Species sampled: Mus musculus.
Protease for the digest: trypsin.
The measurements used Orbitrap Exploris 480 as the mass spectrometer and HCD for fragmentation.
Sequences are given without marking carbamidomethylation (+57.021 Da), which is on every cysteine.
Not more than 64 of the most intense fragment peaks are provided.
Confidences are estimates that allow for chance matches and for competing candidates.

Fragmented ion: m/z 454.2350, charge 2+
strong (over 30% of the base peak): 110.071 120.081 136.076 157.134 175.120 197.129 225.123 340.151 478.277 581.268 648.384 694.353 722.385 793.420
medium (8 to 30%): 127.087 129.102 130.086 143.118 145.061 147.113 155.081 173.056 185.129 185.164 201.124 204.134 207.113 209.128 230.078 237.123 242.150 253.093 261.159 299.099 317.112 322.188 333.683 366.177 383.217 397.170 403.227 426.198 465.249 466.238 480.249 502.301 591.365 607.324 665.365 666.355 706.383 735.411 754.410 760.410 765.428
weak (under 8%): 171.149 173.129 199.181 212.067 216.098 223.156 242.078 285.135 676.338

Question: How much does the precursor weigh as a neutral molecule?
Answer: In daltons, 906.455, from (m/z − 1.00728) × 2.

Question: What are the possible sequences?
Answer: DGSGIGVFR
Estimated confidence: very high
Competing matches: -

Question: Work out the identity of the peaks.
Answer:
y1	175.120
y2	322.188
y4	478.277
y5	591.365
y6	648.384
y7	735.411
b2	173.056
b4	317.112
b3-H2O	242.078
b4-H2O	299.099
a2	145.061
imm. F	120.081

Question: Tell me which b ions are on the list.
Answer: b2 and b4.

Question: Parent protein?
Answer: FAT atypical cadherin 1 (Fat1, A0A1L1SQU7), residues 1076 to 1084.

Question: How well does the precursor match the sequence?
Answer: Error -0.5 ppm vs. calculated m/z 454.2352.